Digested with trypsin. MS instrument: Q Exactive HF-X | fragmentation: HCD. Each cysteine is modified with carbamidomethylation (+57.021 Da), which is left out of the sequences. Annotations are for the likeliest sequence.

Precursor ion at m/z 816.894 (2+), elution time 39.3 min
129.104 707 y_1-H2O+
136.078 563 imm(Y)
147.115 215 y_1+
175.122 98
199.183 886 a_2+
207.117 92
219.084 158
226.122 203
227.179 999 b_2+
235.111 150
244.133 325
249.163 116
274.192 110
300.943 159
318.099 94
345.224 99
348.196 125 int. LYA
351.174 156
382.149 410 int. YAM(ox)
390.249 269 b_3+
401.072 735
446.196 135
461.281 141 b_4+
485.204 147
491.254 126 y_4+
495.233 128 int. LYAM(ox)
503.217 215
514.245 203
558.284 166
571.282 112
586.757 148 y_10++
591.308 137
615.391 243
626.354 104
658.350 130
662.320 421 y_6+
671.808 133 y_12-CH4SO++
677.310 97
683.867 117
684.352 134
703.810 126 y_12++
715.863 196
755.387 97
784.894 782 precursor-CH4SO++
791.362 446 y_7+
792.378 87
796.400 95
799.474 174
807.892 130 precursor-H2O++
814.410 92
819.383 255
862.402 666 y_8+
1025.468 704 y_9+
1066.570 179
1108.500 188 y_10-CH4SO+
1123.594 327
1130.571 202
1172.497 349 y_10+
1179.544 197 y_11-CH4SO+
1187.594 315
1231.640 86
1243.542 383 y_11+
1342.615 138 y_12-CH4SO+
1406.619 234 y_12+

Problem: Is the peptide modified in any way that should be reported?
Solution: Yes. The peptide carries the following: oxidation on M5.

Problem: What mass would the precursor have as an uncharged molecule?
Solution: The m/z less the proton mass (1.00728), all multiplied by 2, is 1631.773 Da.

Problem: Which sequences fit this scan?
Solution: ILYAM(ox)YAEGNTNEK (prob. 99%)

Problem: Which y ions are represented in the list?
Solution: y1, y4, y6, y7, y8, y9, y10, y11 and y12.